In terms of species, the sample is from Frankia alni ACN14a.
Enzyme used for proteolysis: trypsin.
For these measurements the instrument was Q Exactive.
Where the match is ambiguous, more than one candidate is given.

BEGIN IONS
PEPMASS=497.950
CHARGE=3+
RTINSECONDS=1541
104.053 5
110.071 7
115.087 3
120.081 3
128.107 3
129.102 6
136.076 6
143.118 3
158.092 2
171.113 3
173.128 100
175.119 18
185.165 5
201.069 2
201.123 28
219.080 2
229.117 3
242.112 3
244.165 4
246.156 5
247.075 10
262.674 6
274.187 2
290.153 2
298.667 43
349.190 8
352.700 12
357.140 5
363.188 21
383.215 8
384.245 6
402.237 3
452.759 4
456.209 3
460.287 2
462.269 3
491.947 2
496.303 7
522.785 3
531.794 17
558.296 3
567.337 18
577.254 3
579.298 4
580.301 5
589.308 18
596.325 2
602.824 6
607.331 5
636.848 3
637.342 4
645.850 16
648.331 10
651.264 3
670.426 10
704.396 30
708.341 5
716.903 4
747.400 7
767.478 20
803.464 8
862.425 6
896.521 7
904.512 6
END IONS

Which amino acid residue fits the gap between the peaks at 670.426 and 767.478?
Here the gap is 97.052, a match for proline (P) with its residue mass of 97.053.

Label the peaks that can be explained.
175.119 y1+ +R, 460.287 y4+ +TAL, 670.426 y6+ +PL, 767.478 y7+ +P, 384.245 y7++, 896.521 y8+ +E, 596.325 b5+, 298.667 b5++, 363.188 b6++ +E, 602.824 b11++, 158.092 y1-NH3+, 579.298 b5-NH3+, 290.153 b5-NH3++, 708.341 b6-NH3+, 558.296 b10-H2O++, 491.947 precursor-H2O+++

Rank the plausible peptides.
RRPADEPPLTALR
Confidence: 99%
Other candidates: none close
Likely also present: TVIDGTTVHALHAR, 3+, precursor 497.61. Ions: 201.123 b2+, 246.156 y2+, 383.215 y3+, 496.303 y4+, 567.337 y5+, 704.396 y6+, 803.464 y7+, 904.512 y8+